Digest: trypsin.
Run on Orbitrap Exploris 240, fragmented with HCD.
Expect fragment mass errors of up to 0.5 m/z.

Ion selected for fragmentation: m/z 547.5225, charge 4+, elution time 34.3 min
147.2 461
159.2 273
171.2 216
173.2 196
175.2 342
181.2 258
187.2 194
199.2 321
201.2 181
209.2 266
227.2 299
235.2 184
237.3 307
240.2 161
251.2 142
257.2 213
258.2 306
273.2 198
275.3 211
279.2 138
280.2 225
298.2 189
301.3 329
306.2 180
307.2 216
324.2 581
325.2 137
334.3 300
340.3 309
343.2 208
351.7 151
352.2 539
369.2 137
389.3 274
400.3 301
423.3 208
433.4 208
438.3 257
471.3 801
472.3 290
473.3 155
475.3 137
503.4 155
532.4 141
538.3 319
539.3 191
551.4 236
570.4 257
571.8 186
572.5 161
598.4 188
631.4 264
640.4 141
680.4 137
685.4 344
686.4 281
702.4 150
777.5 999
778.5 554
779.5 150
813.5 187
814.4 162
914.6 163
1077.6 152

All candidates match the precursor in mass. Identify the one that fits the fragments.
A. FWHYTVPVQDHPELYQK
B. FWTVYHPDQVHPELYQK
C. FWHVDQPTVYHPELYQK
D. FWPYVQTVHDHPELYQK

C = FWHVDQPTVYHPELYQK.

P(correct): 0.99
Ions assigned:
147.2  y(1)
159.2  W immonium
257.2  y(2)-H2O
258.2  y(2)-NH3
275.3  y(2)
306.2  a(2)
334.3  b(2)
343.2  b(5)^2
389.3  y(6)^2
438.3  y(3)
471.3  b(3)
472.3  b(3) 13C
551.4  y(4)
570.4  b(4)
680.4  y(5)
685.4  b(5)
777.5  y(6)
778.5  y(6) 13C
813.5  b(6)
914.6  y(7)
1077.6  y(8)